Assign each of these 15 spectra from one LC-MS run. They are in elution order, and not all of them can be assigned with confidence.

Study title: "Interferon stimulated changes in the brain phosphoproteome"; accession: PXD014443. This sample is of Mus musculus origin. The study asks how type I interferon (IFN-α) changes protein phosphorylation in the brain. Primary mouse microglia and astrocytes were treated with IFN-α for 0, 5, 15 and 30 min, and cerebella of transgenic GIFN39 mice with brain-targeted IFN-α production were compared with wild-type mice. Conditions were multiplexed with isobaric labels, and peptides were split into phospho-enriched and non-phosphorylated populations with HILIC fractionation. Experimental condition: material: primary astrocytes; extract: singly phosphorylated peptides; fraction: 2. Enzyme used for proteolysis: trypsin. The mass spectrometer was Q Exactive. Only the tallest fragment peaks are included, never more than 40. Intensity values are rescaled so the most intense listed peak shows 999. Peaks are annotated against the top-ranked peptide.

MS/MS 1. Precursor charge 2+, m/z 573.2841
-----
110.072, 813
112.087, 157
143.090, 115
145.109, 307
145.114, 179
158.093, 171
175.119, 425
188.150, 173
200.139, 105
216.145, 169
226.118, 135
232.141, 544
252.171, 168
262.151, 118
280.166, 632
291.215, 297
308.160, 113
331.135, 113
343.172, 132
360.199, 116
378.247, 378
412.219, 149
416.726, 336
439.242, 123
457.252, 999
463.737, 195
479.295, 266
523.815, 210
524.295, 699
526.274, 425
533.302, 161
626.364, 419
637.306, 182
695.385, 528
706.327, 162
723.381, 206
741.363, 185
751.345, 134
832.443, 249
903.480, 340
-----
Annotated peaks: [(110.072, "immonium H"), (145.109, "intact tag"), (188.150, "a1"), (216.145, "b1"), (291.215, "y1"), (378.247, "y2"), (416.726, "y6-H3PO4 2+"), (479.295, "y3"), (524.295, "parent-H3PO4 2+"), (626.364, "y4"), (695.385, "y5-H3PO4"), (832.443, "y6-H3PO4")]
Best candidate: [+144.1021]-AHS[+79.9663]FTSK[+144.1021]
Certainty: confident, 99%
Backbone bonds with an ion: 5 of 6

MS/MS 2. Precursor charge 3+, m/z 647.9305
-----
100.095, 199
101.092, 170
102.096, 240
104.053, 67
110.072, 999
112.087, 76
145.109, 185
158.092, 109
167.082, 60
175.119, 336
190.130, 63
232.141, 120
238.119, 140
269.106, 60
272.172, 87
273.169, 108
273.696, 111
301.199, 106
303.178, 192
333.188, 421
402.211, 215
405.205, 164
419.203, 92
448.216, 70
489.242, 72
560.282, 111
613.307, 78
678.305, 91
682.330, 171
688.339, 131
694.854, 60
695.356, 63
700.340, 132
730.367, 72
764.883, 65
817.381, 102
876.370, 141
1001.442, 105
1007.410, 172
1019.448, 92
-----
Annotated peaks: [(104.053, "immonium M"), (110.072, "immonium H"), (112.087, "immonium R-NH3"), (145.109, "intact tag"), (158.092, "y1-NH3"), (175.119, "y1"), (232.141, "y2"), (269.106, "int HM"), (273.169, "b1"), (333.188, "y3"), (402.211, "b2"), (419.203, "b7 2+"), (448.216, "y4"), (613.307, "b5"), (678.305, "y6"), (682.330, "b6-H2O"), (700.340, "b6"), (876.370, "y8-H3PO4"), (1007.410, "y9-H3PO4")]
Best candidate: [+144.1021]-QEPGGSHMS[+79.9663]ETEDTGR
Certainty: fairly confident, 95%
Backbone bonds with an ion: 10 of 15

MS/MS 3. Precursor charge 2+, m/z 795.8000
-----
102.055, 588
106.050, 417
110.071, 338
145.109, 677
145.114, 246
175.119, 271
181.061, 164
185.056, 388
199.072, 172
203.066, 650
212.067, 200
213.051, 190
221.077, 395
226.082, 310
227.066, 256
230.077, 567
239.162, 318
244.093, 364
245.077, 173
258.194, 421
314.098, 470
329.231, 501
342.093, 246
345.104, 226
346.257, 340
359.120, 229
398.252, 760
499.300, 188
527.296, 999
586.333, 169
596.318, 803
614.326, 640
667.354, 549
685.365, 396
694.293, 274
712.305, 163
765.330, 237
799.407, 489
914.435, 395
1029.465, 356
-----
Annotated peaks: [(102.055, "immonium E"), (106.050, "y1"), (145.109, "intact tag"), (203.066, "y2-H2O"), (221.077, "y2"), (226.082, "int NE-H2O"), (227.066, "int ED-H2O"), (230.077, "int ND"), (244.093, "int NE"), (245.077, "int ED"), (258.194, "b1"), (329.231, "b2"), (345.104, "int NDD"), (359.120, "int DNE"), (398.252, "b3-H3PO4"), (527.296, "b4-H3PO4"), (614.326, "b5-H3PO4"), (685.365, "b6-H3PO4"), (694.293, "b5-H2O"), (712.305, "b5"), (765.330, "b6-H2O"), (799.407, "b7-H3PO4"), (914.435, "b8-H3PO4"), (1029.465, "b9-H3PO4")]
Best candidate: [+144.1021]-LAS[+79.9663]ESANDDNEDS
Certainty: confident, 99%
Backbone bonds with an ion: 5 of 12

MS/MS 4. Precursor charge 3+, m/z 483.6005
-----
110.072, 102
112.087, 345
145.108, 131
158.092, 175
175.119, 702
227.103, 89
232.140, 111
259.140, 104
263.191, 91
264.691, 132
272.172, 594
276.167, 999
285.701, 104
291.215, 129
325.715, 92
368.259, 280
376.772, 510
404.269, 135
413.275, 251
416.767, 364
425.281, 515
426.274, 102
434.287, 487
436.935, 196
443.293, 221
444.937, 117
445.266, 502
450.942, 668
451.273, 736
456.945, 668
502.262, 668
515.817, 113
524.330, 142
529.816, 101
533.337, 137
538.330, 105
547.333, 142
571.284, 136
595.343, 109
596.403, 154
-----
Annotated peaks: [(112.087, "immonium R-NH3"), (145.108, "intact tag"), (158.092, "y1-NH3"), (175.119, "y1"), (259.140, "y2-NH3"), (276.167, "y2"), (285.701, "b3 2+"), (325.715, "b4-NH3 2+"), (425.281, "b6-H3PO4 2+"), (450.942, "parent-H3PO4 3+"), (451.273, "parent-H3PO4 3+ isotope"), (502.262, "y4"), (538.330, "b8-H3PO4 2+"), (571.284, "y5-H3PO4")]
Best candidate: [+144.1021]-LRRPLS[+79.9663]PETR
Certainty: confident, 99%
Backbone bonds with an ion: 4 of 9

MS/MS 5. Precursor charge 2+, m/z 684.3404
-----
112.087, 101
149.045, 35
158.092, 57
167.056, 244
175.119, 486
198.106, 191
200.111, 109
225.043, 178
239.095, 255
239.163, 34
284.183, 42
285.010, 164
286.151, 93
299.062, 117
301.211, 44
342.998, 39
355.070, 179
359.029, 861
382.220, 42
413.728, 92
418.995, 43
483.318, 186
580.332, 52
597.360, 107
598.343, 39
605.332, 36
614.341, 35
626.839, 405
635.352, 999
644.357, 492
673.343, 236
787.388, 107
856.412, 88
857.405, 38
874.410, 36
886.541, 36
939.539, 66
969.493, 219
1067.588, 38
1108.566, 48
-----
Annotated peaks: [(112.087, "immonium R-NH3"), (158.092, "y1-NH3"), (175.119, "y1"), (286.151, "y2-NH3"), (301.211, "b1"), (483.318, "b3-H3PO4"), (597.360, "b4-H3PO4"), (635.352, "parent-H3PO4 2+"), (673.343, "y5"), (787.388, "y6"), (856.412, "y7-H3PO4"), (969.493, "y8-H3PO4")]
Best candidate: [+144.1021]-RLS[+79.9663]NPC[+57.0215]IQR
Certainty: confident, 99%
Backbone bonds with an ion: 4 of 8

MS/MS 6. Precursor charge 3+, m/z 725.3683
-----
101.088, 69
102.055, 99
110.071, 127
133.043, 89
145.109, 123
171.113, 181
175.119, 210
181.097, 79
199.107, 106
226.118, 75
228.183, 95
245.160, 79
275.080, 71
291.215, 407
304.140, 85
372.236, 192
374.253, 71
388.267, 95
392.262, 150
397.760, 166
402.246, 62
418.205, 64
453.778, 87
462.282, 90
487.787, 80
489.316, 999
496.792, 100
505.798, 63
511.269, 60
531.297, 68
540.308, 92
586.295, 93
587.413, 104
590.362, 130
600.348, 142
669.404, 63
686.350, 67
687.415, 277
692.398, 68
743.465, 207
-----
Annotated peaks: [(133.043, "immonium C(cam)"), (145.109, "intact tag"), (171.113, "int LG"), (181.097, "int PT-H2O"), (199.107, "int PT"), (245.160, "y3 2+"), (275.080, "int C[+57.0215]N"), (291.215, "y1"), (372.236, "b5-H3PO4 2+"), (374.253, "y2-H2O"), (392.262, "y2"), (489.316, "y3"), (511.269, "b7-H2O 2+"), (587.413, "b3"), (590.362, "y4"), (669.404, "y5-H2O"), (687.415, "y5"), (743.465, "b5-H3PO4")]
Best candidate: [+144.1021]-K[+144.1021]LGSS[+79.9663]PTSSC[+57.0215]NPTPTK[+144.1021]
Certainty: leaning, 75%
Competing matches: [+144.1021]-K[+144.1021]LGS[+79.9663]SPTSSC[+57.0215]NPTPTK[+144.1021] (doubtful, 10%)

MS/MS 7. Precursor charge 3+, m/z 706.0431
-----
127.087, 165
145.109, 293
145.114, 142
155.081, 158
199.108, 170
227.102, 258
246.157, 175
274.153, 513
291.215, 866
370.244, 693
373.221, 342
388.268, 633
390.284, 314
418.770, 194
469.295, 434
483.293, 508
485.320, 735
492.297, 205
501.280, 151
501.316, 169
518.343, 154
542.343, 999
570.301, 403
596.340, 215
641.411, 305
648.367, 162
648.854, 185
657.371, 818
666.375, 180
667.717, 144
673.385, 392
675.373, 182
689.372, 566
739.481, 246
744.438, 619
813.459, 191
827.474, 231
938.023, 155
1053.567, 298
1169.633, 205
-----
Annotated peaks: [(127.087, "int GP-CO"), (145.109, "intact tag"), (155.081, "int GP"), (199.108, "int PE-CO"), (227.102, "int PE"), (291.215, "y1"), (370.244, "b4-H3PO4 2+"), (388.268, "y2"), (418.770, "b5-H3PO4 2+"), (483.293, "b6-H3PO4 2+"), (485.320, "y3"), (542.343, "y4"), (596.340, "b8-H3PO4 2+"), (641.411, "y5"), (673.385, "parent-H3PO4 3+"), (689.372, "b10-H3PO4 2+"), (739.481, "b4-H3PO4"), (827.474, "y7"), (1053.567, "y9")]
Best candidate: [+144.1021]-RK[+144.1021]PS[+79.9663]PEPEGEVGPPK[+144.1021]
Certainty: confident, 99%
Backbone bonds with an ion: 7 of 14

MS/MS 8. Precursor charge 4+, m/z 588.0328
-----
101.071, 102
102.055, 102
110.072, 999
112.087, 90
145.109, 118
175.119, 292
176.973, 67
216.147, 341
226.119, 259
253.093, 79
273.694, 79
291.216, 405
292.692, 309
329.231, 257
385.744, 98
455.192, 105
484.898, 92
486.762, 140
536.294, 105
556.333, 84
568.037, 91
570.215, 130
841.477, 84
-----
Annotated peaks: [(101.071, "immonium Q"), (102.055, "immonium E"), (110.072, "immonium H"), (112.087, "immonium R-NH3"), (145.109, "intact tag"), (216.147, "b1"), (226.119, "int PQ"), (253.093, "int DH"), (291.216, "y1"), (292.692, "y3 2+"), (329.231, "b2"), (455.192, "int PQND"), (486.762, "y6 2+"), (536.294, "y7 2+"), (570.215, "int PQNDD"), (841.477, "y5")]
Best candidate: [+144.1021]-ALPQNDDHY[+79.9663]VMQEHRK[+144.1021]
Certainty: fairly confident, 90%
Backbone bonds with an ion: 7 of 15

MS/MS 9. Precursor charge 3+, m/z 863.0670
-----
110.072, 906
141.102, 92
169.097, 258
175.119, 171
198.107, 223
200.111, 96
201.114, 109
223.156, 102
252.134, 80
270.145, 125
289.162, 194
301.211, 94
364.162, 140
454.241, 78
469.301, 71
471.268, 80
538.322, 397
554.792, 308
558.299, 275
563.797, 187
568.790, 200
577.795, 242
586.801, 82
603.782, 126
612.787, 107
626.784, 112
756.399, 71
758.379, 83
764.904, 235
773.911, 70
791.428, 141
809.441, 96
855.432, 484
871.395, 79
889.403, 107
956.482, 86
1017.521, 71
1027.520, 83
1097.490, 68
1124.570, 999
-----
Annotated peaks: [(110.072, "immonium H"), (141.102, "int PA-CO"), (169.097, "int PA"), (175.119, "y1"), (252.134, "int PAT-H2O"), (270.145, "int PAT"), (301.211, "b1"), (364.162, "int PEH"), (454.241, "y4-NH3"), (469.301, "b3"), (471.268, "y4"), (538.322, "b4-H3PO4"), (558.299, "y5"), (626.784, "b10-H3PO4 2+"), (758.379, "y7"), (855.432, "y8"), (889.403, "b7-H3PO4"), (956.482, "y9"), (1027.520, "y10"), (1124.570, "y11")]
Best candidate: [+144.1021]-RPAS[+79.9663]PSS[+79.9663]PEHLPATPAESPAQR
Certainty: leaning, 65%
Competing matches: [+144.1021]-RPAS[+79.9663]PS[+79.9663]SPEHLPATPAESPAQR (doubtful, 30%); [+144.1021]-RPASPS[+79.9663]S[+79.9663]PEHLPATPAESPAQR (doubtful, 5%)

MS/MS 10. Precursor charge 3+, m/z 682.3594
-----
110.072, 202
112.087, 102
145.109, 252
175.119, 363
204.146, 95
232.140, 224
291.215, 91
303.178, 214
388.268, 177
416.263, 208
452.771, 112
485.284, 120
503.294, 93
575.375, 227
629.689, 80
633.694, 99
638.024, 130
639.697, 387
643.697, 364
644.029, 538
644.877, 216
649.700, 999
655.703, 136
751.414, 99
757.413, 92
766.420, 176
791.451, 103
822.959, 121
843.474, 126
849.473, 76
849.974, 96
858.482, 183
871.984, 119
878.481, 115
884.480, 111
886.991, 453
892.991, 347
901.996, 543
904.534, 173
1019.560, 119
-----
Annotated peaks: [(112.087, "immonium R-NH3"), (145.109, "intact tag"), (175.119, "y1"), (204.146, "a1"), (232.140, "b1"), (303.178, "b2"), (388.268, "a3"), (416.263, "b3"), (452.771, "y7 2+"), (485.284, "b4-H2O"), (503.294, "b4"), (575.375, "y4"), (644.877, "y10 2+"), (649.700, "parent-H3PO4 3+"), (766.420, "y13-H3PO4 2+"), (791.451, "y6"), (822.959, "y14-H3PO4 2+"), (858.482, "y15-H3PO4 2+"), (886.991, "b15-H3PO4 2+"), (904.534, "y7"), (1019.560, "y8")]
Best candidate: [+144.1021]-SALSSS[+79.9663]LRDLSEAGK[+144.1021]R
Certainty: leaning, 70%
Competing matches: [+144.1021]-SALSS[+79.9663]SLRDLSEAGK[+144.1021]R (doubtful, 25%)

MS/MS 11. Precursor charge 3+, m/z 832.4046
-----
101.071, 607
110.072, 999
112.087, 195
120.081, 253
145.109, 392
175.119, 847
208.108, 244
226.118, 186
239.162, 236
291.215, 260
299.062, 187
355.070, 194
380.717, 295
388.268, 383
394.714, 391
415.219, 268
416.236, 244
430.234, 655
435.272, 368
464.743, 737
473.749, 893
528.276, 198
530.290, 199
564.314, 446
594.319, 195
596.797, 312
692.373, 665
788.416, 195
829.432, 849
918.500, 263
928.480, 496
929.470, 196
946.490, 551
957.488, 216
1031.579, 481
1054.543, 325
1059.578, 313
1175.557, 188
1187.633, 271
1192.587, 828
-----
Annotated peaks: [(101.071, "immonium Q"), (110.072, "immonium H"), (112.087, "immonium R-NH3"), (120.081, "immonium F"), (145.109, "intact tag"), (175.119, "y1"), (226.118, "int PQ"), (394.714, "b5 2+"), (415.219, "y6 2+"), (430.234, "b6 2+"), (435.272, "y3"), (464.743, "b7-H2O 2+"), (473.749, "b7 2+"), (530.290, "b8 2+"), (564.314, "y4"), (594.319, "b9 2+"), (692.373, "y5"), (788.416, "b5"), (829.432, "y6"), (918.500, "a7"), (928.480, "b7-H2O"), (929.470, "b7-NH3"), (946.490, "b7"), (957.488, "y7"), (1031.579, "a8"), (1054.543, "y8"), (1059.578, "b8"), (1187.633, "b9")]
Best candidate: [+144.1021]-IRENMASLQSS[+79.9663]PQHQELFR
Certainty: leaning, 75%
Competing matches: [+144.1021]-IRENMASLQS[+79.9663]SPQHQELFR (doubtful, 20%)

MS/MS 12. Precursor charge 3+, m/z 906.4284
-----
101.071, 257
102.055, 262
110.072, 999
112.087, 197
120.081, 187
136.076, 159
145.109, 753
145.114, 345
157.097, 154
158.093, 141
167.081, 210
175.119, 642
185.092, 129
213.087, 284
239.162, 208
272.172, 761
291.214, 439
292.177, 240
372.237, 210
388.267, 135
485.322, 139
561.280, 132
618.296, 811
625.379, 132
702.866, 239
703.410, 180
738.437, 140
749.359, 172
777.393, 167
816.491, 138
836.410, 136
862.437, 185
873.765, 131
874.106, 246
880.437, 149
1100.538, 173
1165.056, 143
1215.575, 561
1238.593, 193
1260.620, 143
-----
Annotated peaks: [(101.071, "immonium Q"), (102.055, "immonium E"), (112.087, "immonium R-NH3"), (120.081, "immonium F"), (145.109, "intact tag"), (292.177, "b1"), (561.280, "b4-H2O"), (618.296, "y5"), (702.866, "b12-H3PO4 2+"), (749.359, "b6-H2O"), (777.393, "y14-H3PO4 2+"), (862.437, "b7-H2O"), (873.765, "parent-H3PO4 3+"), (874.106, "parent-H3PO4 3+ isotope"), (880.437, "b7"), (1215.575, "y11")]
Best candidate: [+144.1021]-FEGTTSLGEVRT[+79.9663]PGQLSDNNSRQ
Certainty: tentative, 45%
Competing matches: [+144.1021]-FEGT[+79.9663]TSLGEVRTPGQLSDNNSRQ (doubtful, 10%); [+144.1021]-FEGTTS[+79.9663]LGEVRTPGQLSDNNSRQ (doubtful, 5%)

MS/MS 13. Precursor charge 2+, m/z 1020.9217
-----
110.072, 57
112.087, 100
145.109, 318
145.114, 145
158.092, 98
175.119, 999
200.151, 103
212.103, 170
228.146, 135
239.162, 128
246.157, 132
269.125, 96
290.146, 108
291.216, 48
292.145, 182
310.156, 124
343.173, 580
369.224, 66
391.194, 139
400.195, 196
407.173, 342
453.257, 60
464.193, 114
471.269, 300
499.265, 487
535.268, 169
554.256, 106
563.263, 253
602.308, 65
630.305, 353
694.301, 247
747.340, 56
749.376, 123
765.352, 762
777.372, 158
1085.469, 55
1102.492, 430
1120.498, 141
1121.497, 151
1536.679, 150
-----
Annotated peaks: [(112.087, "immonium R-NH3"), (145.109, "intact tag"), (158.092, "y1-NH3"), (175.119, "y1"), (292.145, "b1"), (343.173, "b2-CH4SO"), (400.195, "b3-CH4SO"), (407.173, "b2"), (464.193, "b3"), (471.269, "y5"), (499.265, "b4-CH4SO"), (535.268, "a4"), (563.263, "b4")]
Best candidate: [+144.1021]-M[+15.9949]DGVT[+79.9663]AATMRS[+79.9663]EGAAPR
Certainty: tentative, 45%
Competing matches: [+144.1021]-M[+15.9949]DGVTAAT[+79.9663]MRS[+79.9663]EGAAPR (doubtful, 25%); [+144.1021]-M[+15.9949]DGVT[+79.9663]AAT[+79.9663]MRSEGAAPR (doubtful, 20%)

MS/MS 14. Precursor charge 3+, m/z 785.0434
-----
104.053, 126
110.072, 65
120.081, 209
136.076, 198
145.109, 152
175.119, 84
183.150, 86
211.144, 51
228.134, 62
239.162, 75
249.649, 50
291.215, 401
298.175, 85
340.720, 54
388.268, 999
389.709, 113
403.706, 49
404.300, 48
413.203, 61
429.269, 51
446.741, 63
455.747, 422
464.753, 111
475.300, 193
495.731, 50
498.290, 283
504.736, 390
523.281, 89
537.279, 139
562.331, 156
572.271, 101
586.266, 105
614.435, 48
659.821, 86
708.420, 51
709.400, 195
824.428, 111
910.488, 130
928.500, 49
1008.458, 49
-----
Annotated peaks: [(104.053, "immonium M"), (120.081, "immonium F"), (136.076, "immonium Y"), (145.109, "intact tag"), (183.150, "int PL-CO"), (211.144, "int PL"), (228.134, "int NL"), (249.649, "b3-H3PO4 2+"), (291.215, "y1"), (298.175, "b4-H3PO4 2+"), (388.268, "y2"), (403.706, "b5 2+"), (413.203, "int PLSD"), (429.269, "b2"), (455.747, "b7-H3PO4 2+"), (475.300, "y3"), (495.731, "b7-H2O 2+"), (498.290, "b3-H3PO4"), (504.736, "b7 2+"), (537.279, "b8-H3PO4 2+"), (562.331, "y4"), (586.266, "b8 2+"), (659.821, "b10-H3PO4 2+"), (709.400, "y5"), (824.428, "y6"), (910.488, "b7-H3PO4"), (1008.458, "b7")]
Best candidate: [+144.1021]-QRS[+79.9663]PLSDYMNLDFSSPK[+144.1021]
Certainty: confident, 99%
Backbone bonds with an ion: 10 of 16

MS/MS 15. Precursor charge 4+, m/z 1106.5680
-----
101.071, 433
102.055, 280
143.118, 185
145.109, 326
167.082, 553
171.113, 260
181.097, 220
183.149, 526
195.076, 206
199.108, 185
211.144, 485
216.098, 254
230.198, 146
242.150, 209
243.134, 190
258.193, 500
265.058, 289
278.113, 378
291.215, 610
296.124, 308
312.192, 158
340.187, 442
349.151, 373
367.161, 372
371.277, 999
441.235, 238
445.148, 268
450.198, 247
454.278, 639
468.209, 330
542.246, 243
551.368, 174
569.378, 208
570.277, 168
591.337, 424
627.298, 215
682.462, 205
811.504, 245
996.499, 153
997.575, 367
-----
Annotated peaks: [(101.071, "immonium Q"), (102.055, "immonium E"), (145.109, "intact tag"), (230.198, "a1"), (258.193, "b1"), (291.215, "y1"), (312.192, "int IPT"), (340.187, "int PLE"), (371.277, "b2"), (441.235, "int PTLE"), (454.278, "y2"), (542.246, "int PLESD"), (551.368, "b4-H2O"), (569.378, "b4"), (570.277, "int PTLEE"), (591.337, "y3"), (627.298, "int PTLEEG"), (682.462, "b5"), (811.504, "b6"), (996.499, "y6"), (997.575, "b8")]
Best candidate: [+144.1021]-IIPTLEEGLQLPS[+79.9663]PTATSQLPLESDAVEC[+57.0215]LNYQHYK[+144.1021]
Certainty: tentative, 50%
Competing matches: [+144.1021]-IIPTLEEGLQLPSPTATSQLPLES[+79.9663]DAVEC[+57.0215]LNYQHYK[+144.1021] (doubtful, 15%); [+144.1021]-IIPTLEEGLQLPSPTATS[+79.9663]QLPLESDAVEC[+57.0215]LNYQHYK[+144.1021] (doubtful, 10%); [+144.1021]-IIPTLEEGLQLPSPT[+79.9663]ATSQLPLESDAVEC[+57.0215]LNYQHYK[+144.1021] (doubtful, 5%)